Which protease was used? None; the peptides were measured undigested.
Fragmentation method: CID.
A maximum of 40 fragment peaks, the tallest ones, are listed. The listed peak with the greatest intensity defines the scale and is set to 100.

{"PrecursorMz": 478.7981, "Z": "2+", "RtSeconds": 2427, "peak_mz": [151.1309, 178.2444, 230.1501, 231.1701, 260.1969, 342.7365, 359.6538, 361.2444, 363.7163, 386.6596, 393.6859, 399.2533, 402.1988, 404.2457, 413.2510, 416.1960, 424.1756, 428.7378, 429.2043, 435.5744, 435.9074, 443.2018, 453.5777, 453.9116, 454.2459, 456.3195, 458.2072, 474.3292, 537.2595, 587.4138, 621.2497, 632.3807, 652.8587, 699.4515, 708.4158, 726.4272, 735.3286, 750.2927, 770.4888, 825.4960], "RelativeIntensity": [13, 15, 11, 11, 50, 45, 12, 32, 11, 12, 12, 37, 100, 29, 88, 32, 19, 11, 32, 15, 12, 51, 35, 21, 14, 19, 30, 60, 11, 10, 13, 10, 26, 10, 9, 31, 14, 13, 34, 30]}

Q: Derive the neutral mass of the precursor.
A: 955.582 Da, from (m/z − 1.00728) × 2.

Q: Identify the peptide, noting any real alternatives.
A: SVAAQRLVL, confident, 99%

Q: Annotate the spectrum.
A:
413.25	b8²⁺
770.49	y7
726.43	b7
825.50	b8
404.25	b8-H2O²⁺
230.15	a3
231.17	y2
363.72	b7²⁺
699.45	y6
708.42	b7-H2O

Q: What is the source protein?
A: Regulator of G-protein signaling 14 (RGS14, O43566), residues 433 to 441.